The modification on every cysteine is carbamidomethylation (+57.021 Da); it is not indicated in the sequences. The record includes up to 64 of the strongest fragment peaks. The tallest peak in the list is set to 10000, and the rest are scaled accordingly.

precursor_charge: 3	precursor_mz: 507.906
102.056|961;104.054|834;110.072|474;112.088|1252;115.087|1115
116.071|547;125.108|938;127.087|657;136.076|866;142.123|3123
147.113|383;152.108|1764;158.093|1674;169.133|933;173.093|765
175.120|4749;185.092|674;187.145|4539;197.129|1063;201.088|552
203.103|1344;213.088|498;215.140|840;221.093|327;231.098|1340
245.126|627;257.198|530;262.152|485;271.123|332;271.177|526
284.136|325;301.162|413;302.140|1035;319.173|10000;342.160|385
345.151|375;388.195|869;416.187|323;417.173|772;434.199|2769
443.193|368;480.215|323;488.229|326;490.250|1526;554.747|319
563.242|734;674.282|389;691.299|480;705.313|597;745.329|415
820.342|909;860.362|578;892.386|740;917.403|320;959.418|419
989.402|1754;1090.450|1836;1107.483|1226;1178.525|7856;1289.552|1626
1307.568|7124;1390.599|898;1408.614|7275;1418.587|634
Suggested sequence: LTEAMREQEN[+0.9840]GSR
Reliability: very strong
PTMs: deamidation on N10 | Elemental formula: C59H100N20O25S | Monoisotopic mass: 1520.6889 Da | Share of listed intensity explained: 74% | Bond coverage: 11 of 12 | Precursor neutral mass: 1520.696 Da
Fragment annotation: 102.056 imm. E, 104.054 imm. M, 112.088 imm. R-NH3, 158.093 y1-NH3, 173.093 internal-EA-CO, 175.120 y1, 187.145 a2, 197.129 b2-H2O, 201.088 internal-EA, 203.103 internal-TE-CO, 213.088 internal-TE-H2O, 215.140 b2, 231.098 internal-TE, 245.126 y2-NH3, 262.152 y2, 301.162 y3-H2O, 319.173 y3, 416.187 y4-H2O, 417.173 y4-NH3, 434.199 y4, 480.215 y8-NH3++, 488.229 internal-EAMR, 563.242 y5, 674.282 y6-NH3, 691.299 y6, 820.342 y7, 959.418 y8-NH3, 1090.450 y9-NH3, 1107.483 y9, 1178.525 y10, 1289.552 y11-H2O, 1307.568 y11, 1390.599 y12-H2O, 1408.614 y12

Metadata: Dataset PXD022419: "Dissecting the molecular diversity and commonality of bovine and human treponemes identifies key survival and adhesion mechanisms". Recorded for this sample: organism: Treponema sp. T19; material: cell pellet. enzyme=trypsin. Note that the instrument was Q Exactive.